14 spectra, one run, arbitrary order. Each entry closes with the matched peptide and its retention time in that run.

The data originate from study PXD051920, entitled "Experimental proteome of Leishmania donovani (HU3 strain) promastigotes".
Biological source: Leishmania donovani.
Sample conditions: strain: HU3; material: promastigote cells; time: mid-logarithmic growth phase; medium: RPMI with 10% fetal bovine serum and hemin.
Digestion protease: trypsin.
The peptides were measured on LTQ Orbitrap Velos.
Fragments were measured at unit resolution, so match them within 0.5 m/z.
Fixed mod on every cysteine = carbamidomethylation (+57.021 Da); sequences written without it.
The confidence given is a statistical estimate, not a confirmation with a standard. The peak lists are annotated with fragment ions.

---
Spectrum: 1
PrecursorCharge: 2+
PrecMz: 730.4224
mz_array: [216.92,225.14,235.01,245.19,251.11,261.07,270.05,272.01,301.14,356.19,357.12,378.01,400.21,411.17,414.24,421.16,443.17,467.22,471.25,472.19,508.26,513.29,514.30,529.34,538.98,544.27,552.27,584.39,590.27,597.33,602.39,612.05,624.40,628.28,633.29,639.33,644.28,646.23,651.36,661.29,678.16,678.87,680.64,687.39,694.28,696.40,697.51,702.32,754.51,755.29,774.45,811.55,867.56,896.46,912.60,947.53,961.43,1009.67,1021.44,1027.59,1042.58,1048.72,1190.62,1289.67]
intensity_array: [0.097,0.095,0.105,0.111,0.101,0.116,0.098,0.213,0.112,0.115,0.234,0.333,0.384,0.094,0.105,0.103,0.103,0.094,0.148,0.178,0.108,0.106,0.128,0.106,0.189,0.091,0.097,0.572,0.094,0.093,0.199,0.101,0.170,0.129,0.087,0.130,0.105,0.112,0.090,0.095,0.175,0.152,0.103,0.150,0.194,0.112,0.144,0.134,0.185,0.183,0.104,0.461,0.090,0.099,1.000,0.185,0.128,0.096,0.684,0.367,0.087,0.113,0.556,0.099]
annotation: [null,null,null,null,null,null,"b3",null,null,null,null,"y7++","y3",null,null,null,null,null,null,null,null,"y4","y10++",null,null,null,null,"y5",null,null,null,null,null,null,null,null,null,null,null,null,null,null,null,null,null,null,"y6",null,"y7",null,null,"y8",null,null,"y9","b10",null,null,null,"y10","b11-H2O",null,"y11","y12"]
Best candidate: GIVYDTGGLAIKPR, 99%
tR = 102.3 min

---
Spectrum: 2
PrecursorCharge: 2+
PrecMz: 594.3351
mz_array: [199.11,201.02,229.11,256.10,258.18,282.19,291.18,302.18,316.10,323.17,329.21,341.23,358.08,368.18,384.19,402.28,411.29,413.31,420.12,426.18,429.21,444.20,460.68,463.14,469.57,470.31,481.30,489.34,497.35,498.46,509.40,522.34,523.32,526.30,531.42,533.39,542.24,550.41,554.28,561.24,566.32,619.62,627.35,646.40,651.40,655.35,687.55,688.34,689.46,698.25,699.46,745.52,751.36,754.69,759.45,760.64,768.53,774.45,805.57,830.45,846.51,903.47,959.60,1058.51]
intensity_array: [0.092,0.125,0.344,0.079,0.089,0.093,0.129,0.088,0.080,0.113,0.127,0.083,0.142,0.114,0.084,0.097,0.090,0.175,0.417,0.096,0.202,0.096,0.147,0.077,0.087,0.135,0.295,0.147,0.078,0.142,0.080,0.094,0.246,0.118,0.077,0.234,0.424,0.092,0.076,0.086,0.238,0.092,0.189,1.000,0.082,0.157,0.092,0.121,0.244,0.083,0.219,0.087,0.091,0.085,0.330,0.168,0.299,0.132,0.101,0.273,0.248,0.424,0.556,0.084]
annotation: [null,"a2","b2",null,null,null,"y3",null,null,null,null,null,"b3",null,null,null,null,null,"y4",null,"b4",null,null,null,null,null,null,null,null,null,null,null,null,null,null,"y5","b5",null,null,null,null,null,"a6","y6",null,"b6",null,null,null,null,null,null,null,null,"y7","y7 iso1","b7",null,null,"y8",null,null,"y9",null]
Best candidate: LDEAILIEGSK, 99%
tR = 107.0 min

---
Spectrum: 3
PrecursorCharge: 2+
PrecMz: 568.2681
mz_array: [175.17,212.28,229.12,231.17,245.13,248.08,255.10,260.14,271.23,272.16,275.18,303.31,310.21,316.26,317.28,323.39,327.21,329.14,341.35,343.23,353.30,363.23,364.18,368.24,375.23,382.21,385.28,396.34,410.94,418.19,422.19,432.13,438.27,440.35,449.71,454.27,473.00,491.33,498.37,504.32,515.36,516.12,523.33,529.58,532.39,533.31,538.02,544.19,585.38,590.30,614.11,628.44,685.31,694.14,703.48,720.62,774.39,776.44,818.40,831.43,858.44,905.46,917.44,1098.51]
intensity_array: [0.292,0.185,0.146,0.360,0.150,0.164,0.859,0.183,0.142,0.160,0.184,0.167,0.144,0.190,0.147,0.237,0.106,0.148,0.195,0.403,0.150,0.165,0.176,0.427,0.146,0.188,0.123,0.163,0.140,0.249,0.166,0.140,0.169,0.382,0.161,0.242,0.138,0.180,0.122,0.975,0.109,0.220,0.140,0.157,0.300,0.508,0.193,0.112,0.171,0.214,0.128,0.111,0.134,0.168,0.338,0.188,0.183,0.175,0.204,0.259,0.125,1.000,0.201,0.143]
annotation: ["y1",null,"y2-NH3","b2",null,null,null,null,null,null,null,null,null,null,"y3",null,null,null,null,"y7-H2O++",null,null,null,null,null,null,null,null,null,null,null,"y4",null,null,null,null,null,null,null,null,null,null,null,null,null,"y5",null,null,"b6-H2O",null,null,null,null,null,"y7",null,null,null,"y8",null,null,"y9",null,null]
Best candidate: TESDGLTDAAR, 99%
tR = 39.0 min

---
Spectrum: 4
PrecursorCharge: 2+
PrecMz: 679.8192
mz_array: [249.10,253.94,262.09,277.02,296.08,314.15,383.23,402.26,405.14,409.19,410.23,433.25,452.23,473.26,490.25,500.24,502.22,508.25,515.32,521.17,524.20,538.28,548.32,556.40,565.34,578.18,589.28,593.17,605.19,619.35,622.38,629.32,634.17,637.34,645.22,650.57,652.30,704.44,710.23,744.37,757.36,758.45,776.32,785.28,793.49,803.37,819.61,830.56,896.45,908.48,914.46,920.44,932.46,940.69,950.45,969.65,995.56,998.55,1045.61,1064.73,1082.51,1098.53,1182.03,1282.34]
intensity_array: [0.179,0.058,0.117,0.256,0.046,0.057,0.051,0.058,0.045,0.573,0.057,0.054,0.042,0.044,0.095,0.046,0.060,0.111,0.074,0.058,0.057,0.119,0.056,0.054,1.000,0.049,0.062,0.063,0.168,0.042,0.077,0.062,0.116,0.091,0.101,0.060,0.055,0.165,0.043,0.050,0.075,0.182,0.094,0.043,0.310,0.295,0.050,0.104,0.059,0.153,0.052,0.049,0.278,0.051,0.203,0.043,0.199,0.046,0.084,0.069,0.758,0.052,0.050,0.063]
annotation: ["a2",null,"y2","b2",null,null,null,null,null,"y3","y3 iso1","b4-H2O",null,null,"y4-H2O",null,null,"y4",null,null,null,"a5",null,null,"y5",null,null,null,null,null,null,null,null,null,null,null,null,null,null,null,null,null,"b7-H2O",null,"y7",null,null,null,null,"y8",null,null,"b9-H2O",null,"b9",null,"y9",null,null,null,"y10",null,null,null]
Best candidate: FESSDDIGVFSR, 99%
tR = 112.8 min

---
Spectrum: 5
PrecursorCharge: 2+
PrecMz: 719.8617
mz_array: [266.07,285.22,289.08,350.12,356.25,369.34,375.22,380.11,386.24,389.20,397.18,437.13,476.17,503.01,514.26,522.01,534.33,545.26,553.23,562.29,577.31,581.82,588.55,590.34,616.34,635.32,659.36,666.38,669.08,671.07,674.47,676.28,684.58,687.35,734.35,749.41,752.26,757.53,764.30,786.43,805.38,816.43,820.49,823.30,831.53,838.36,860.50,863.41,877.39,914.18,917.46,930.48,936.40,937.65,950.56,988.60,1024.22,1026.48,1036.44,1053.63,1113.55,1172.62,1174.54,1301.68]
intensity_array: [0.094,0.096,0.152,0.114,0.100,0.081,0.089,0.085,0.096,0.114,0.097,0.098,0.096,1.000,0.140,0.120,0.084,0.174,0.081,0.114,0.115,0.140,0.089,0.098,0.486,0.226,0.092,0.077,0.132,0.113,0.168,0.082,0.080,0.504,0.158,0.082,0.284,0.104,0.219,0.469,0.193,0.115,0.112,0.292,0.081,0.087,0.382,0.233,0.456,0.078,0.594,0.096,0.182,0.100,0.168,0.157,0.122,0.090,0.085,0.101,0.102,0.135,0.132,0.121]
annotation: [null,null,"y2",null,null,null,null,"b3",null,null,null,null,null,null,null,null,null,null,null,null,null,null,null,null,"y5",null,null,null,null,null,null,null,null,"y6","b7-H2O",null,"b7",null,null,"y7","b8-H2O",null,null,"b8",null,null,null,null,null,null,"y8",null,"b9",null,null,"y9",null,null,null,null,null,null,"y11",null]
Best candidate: TYDAAMVALDVNR, 99%
tR = 123.0 min

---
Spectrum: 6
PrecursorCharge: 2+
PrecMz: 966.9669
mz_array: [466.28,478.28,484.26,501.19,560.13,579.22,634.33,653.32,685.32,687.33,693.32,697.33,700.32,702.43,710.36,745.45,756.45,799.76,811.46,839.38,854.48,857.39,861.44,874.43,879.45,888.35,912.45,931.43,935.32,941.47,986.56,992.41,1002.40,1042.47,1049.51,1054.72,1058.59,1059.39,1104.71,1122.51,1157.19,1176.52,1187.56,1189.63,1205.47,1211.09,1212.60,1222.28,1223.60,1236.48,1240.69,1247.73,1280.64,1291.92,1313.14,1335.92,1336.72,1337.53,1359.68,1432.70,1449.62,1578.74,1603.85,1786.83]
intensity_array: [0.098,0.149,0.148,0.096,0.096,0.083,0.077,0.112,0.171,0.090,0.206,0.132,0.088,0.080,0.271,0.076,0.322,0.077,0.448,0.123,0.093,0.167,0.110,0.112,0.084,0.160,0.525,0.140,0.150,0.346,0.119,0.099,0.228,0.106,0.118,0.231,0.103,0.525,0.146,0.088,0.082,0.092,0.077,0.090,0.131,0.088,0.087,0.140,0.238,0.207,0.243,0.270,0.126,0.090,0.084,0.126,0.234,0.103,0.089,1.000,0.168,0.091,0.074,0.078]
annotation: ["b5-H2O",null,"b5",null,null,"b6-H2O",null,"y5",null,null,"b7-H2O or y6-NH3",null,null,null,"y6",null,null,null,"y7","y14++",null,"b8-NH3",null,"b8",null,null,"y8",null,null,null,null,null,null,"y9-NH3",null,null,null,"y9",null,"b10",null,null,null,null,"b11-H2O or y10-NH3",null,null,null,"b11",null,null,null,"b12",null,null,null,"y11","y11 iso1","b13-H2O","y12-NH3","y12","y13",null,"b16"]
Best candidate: GTPVELNYFTTGPDYMK, 99%
tR = 154.7 min

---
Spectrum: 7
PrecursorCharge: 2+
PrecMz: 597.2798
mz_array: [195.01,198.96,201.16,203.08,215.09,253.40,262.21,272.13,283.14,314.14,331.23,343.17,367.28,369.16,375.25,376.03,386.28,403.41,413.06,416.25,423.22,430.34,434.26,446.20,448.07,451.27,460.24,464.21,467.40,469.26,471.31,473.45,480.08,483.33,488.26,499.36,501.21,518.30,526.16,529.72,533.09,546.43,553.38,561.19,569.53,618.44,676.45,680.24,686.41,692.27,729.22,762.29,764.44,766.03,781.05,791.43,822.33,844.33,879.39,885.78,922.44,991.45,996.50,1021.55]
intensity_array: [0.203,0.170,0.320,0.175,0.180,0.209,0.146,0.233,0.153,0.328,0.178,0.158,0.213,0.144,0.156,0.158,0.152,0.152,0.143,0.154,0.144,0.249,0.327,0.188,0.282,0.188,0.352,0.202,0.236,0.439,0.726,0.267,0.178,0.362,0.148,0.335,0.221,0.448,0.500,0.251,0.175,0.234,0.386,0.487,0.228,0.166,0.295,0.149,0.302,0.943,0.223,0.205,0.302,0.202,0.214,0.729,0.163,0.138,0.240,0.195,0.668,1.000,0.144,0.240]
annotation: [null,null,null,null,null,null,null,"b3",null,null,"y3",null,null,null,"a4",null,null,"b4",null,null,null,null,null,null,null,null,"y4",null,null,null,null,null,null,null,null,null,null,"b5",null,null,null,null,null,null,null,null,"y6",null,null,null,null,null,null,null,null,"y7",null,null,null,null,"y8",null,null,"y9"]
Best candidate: ATVMDSEEGVR, 99%
tR = 52.6 min

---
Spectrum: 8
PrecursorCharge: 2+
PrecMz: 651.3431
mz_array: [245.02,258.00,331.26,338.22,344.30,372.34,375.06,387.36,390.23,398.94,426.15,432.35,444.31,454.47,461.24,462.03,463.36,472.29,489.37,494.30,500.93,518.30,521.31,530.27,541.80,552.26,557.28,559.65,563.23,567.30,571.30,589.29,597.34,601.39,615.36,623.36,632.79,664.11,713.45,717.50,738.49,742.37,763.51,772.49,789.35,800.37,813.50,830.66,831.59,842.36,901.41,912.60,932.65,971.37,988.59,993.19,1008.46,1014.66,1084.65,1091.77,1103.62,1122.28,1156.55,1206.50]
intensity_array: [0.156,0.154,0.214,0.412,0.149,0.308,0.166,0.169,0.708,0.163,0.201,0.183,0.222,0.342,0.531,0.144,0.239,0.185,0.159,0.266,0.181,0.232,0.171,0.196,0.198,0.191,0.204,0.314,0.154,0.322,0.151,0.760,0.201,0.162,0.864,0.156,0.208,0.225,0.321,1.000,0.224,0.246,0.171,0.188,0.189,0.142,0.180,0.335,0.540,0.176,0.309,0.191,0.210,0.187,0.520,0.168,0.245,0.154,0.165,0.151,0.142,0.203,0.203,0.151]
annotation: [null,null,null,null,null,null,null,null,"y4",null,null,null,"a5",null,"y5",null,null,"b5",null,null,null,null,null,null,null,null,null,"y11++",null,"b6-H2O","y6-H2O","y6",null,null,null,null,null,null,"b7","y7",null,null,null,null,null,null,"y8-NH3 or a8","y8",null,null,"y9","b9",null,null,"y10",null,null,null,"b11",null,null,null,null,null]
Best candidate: ALESALQQAGDAK, 99%
tR = 75.2 min

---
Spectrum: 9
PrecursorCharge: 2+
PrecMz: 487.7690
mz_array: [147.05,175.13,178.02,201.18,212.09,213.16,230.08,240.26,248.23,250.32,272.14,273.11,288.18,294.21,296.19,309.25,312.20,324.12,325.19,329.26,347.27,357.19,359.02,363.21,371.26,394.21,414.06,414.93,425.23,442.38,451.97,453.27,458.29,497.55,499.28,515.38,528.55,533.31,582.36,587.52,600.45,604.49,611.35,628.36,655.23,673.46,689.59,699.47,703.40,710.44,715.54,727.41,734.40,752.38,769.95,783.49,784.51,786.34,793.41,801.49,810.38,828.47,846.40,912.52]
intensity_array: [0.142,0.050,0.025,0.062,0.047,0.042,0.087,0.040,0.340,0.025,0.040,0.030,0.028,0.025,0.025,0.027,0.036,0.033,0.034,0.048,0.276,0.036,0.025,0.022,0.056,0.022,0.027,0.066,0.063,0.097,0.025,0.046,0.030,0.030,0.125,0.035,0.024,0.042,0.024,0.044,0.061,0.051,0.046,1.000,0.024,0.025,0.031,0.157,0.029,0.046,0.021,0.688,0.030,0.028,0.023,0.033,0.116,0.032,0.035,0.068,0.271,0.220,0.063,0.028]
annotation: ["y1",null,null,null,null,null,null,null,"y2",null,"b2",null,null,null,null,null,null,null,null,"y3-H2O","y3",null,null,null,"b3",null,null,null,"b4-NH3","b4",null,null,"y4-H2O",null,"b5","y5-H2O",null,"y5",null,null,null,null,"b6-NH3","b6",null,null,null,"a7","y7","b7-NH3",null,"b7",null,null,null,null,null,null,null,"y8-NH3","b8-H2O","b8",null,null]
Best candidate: RDVAGEVTK, 99%
tR = 20.3 min

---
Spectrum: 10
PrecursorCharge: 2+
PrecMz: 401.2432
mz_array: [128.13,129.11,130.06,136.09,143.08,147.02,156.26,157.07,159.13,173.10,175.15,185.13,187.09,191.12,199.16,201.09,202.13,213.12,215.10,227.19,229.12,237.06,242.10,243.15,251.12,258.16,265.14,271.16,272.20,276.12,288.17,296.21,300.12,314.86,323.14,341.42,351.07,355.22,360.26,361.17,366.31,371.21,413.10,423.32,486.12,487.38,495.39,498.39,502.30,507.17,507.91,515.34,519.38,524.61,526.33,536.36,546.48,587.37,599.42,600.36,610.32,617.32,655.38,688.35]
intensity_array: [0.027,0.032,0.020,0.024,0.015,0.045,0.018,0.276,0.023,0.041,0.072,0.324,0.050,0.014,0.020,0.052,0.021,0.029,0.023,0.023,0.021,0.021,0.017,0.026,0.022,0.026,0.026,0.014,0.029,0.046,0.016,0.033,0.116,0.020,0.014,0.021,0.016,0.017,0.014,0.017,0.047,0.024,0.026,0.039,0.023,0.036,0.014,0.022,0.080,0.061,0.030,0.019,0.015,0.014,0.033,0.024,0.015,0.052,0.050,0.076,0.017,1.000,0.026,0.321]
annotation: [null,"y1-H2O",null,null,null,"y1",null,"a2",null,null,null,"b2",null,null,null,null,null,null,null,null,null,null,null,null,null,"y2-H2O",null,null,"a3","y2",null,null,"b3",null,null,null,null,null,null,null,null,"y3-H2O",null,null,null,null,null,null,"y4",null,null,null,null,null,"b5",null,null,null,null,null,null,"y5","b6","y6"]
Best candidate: LADILEK, 99%
tR = 72.1 min

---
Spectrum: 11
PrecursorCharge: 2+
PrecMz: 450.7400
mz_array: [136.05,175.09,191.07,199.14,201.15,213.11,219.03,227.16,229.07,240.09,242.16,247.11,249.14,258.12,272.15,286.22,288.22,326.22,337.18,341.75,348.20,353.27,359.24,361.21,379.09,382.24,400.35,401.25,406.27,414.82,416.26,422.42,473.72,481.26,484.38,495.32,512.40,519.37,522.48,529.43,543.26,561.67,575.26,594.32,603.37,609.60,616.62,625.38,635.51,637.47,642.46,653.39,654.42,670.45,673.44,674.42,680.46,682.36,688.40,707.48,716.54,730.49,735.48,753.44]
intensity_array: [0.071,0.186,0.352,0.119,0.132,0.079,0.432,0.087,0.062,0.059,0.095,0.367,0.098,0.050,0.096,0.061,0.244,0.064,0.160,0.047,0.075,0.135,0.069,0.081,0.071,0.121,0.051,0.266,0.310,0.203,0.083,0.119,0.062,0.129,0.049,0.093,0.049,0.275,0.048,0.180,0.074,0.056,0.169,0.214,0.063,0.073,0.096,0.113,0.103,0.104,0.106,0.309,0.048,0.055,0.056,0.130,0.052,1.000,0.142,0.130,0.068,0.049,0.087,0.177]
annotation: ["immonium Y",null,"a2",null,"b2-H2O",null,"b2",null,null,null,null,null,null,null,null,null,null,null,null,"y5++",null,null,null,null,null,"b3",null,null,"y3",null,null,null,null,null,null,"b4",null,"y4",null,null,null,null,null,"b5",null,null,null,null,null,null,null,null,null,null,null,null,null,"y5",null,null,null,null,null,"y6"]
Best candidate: FAYLVCK, 99%
tR = 86.8 min

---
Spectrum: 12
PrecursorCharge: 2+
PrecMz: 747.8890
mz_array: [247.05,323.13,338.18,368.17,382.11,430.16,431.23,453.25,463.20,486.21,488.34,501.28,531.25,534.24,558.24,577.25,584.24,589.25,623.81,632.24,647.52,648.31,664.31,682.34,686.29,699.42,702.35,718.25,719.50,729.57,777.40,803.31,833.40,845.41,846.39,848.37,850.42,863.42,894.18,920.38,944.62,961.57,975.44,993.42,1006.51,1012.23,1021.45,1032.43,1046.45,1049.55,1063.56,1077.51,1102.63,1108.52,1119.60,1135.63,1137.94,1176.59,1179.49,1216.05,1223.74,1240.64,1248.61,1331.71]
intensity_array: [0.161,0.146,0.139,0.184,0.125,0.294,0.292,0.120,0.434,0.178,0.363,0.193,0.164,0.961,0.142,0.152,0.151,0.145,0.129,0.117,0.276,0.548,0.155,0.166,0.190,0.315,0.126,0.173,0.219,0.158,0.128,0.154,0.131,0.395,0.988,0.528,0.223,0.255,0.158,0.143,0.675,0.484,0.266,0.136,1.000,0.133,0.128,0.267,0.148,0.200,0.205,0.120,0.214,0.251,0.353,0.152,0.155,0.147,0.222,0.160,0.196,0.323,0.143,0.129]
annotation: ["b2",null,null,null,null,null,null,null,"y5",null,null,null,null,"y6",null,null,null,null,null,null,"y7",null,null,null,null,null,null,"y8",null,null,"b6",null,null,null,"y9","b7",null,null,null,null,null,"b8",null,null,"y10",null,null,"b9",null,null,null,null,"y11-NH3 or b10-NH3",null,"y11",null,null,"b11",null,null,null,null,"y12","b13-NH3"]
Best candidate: VFELCQAIASGTAK, 99%
tR = 131.7 min

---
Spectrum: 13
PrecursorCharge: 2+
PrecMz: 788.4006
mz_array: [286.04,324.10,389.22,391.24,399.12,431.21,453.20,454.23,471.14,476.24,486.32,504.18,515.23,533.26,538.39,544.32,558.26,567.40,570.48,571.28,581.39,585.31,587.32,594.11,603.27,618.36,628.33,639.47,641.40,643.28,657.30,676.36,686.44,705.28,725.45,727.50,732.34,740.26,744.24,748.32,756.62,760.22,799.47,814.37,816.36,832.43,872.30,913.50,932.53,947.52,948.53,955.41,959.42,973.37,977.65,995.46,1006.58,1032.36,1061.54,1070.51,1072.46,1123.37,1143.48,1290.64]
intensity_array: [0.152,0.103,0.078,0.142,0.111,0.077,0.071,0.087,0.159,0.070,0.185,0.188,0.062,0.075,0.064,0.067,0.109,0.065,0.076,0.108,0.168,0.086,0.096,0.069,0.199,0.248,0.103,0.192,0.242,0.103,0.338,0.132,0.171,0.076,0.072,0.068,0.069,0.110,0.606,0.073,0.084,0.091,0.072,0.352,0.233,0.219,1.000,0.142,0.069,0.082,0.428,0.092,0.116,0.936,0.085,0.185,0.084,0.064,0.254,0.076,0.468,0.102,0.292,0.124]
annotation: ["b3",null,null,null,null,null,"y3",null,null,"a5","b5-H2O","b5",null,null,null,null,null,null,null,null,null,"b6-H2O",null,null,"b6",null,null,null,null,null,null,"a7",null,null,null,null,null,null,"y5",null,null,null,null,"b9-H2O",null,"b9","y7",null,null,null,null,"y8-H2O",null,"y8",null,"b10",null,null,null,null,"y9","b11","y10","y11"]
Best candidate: TAIFAVTGAYQYDR, 99%
tR = 133.8 min

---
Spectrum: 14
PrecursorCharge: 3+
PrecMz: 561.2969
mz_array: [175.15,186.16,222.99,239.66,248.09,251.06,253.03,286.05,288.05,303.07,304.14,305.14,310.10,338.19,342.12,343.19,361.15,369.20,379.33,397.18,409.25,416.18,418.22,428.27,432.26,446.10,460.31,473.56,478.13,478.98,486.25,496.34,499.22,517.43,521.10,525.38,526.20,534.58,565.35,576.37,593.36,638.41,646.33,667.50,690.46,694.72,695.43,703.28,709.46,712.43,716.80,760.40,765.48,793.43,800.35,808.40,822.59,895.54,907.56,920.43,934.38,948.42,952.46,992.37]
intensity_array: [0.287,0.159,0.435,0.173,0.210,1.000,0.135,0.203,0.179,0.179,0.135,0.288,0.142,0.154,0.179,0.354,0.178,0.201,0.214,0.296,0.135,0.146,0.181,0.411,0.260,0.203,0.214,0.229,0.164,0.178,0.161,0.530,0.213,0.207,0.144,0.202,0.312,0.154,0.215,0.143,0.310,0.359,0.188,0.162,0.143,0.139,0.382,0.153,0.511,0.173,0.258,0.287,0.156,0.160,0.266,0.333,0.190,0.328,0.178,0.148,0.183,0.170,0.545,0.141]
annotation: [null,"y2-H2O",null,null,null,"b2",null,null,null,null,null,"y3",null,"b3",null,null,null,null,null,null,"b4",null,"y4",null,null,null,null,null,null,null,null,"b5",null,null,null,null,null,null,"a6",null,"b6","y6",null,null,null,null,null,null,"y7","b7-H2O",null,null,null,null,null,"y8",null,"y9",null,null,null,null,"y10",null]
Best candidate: HLSASPHGSVAYGLTGK, 99%
tR = 61.6 min